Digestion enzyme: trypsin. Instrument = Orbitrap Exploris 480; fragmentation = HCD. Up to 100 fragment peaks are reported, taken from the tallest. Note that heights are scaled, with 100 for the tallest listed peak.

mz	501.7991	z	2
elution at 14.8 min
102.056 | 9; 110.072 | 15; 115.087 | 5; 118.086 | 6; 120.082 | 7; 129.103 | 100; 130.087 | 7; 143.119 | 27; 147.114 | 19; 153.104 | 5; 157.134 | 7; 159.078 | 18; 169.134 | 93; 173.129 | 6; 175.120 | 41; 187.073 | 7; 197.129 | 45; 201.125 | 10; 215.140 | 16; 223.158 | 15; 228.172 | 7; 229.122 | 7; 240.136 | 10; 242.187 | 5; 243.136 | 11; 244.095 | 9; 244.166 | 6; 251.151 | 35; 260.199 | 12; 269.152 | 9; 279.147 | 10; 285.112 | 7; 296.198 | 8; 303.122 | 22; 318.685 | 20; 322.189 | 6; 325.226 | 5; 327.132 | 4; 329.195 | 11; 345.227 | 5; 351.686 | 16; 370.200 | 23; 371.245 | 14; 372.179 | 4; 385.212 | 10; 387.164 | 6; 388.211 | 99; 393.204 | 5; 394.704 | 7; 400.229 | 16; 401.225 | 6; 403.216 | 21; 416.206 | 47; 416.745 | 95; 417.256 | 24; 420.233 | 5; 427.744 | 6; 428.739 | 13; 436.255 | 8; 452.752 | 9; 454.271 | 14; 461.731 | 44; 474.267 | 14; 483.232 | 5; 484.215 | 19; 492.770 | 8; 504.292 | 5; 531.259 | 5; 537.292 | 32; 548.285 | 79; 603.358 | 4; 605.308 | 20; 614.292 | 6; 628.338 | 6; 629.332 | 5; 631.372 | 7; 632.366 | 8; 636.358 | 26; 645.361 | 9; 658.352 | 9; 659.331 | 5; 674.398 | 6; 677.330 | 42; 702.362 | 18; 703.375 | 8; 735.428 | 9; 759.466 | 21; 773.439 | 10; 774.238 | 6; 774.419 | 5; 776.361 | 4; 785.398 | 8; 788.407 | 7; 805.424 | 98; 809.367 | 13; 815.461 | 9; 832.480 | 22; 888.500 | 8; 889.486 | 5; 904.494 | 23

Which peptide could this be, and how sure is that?
GIPVVHAPGR
Certainty: 99%

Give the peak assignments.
[(175.120, "y1"), (329.195, "y3"), (400.229, "y4"), (537.292, "y5"), (269.152, "y5^2"), (636.358, "y6"), (318.685, "y6^2"), (735.428, "y7"), (832.480, "y8"), (416.745, "y8^2"), (603.358, "b6"), (674.398, "b7"), (815.461, "y8-NH3"), (153.104, "b2-H2O"), (143.119, "a2"), (110.072, "imm. H")]

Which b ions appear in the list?
b6 and b7.

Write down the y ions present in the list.
y1, y3, y4, y5, y6, y7 and y8.

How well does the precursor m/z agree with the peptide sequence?
From the calculated m/z, 501.7958, an error of +6.6 ppm follows.

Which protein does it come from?
D-3-phosphoglycerate dehydrogenase (SAMN02745219_01654, A0A1M6G6Z9, Desulfofundulus thermosubterraneus), residues 113 to 122.